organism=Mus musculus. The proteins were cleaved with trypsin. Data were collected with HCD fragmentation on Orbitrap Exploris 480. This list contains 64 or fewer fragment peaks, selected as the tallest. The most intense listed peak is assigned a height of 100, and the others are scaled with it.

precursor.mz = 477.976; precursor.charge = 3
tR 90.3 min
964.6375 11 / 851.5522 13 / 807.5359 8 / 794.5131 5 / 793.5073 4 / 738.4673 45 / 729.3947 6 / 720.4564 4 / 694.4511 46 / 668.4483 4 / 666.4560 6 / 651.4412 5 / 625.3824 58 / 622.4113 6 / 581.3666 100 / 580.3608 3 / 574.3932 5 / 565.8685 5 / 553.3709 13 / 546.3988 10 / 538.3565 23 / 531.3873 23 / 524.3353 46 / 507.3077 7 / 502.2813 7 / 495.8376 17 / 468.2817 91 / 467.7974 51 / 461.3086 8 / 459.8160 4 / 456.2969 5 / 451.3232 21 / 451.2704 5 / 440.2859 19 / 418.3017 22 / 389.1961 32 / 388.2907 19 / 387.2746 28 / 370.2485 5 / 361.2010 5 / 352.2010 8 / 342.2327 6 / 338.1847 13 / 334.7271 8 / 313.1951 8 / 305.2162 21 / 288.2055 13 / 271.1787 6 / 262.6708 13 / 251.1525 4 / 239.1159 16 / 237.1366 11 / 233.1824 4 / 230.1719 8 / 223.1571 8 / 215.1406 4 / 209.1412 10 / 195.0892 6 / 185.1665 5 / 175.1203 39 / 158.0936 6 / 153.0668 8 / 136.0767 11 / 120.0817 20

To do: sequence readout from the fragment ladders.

A precursor at m/z 477.976 with charge 3+ means a neutral mass of 1430.906 Da.

The y ladder begins at 19.018 (water plus a proton) and is read from the C-terminus:
y1 175.1203: +156.1025 = R
y2 288.2055: +113.0852 = L/I
y3 387.2746: +99.0691 = V
y4 524.3353: +137.0607 = H
y5 625.3824: +101.0471 = T
y6 738.4673: +113.0849 = L/I
y7 851.5522: +113.0849 = L/I
y8 964.6375: +113.0853 = L/I
From the last y ion to the whole peptide (MH+): 467.28 = Y with the terminal +304.21

In the b series, reading runs from the N-terminus and begins at a proton (1.007):
b1 468.2817: +467.2744 = Y with the terminal +304.21
b2 581.3666: +113.0849 = L/I
b3 694.4511: +113.0845 = L/I
b4 807.5359: +113.0848 = L/I

Matched peptide: (+304.21)-YIILTHVIR. Calculated mass: 1430.893 Da. Telling L from I takes more than these masses.

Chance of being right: 0.99
Annotation:
imm(Y): 136.0767
y1-NH3+: 158.0936
y1+: 175.1203
int(HV-CO): 209.1412
int(LT): 215.1406
int(HV): 237.1366
int(TH): 239.1159
y4++: 262.6708
y2-NH3+: 271.1787
y2+: 288.2055
intact tag: 305.2162
y5++: 313.1951
int(THV): 338.1847
int(LTH): 352.2010
y3-NH3+: 370.2485
y3+: 387.2746
a1+: 440.2859
int(LTHV): 451.2704
b1+: 468.2817
y4-NH3+: 507.3077
y4+: 524.3353
a2+: 553.3709
b2+: 581.3666
y5+: 625.3824
a3+: 666.4560
b3+: 694.4511
y6-H2O+: 720.4564
y6+: 738.4673
b4+: 807.5359
y7+: 851.5522
y8+: 964.6375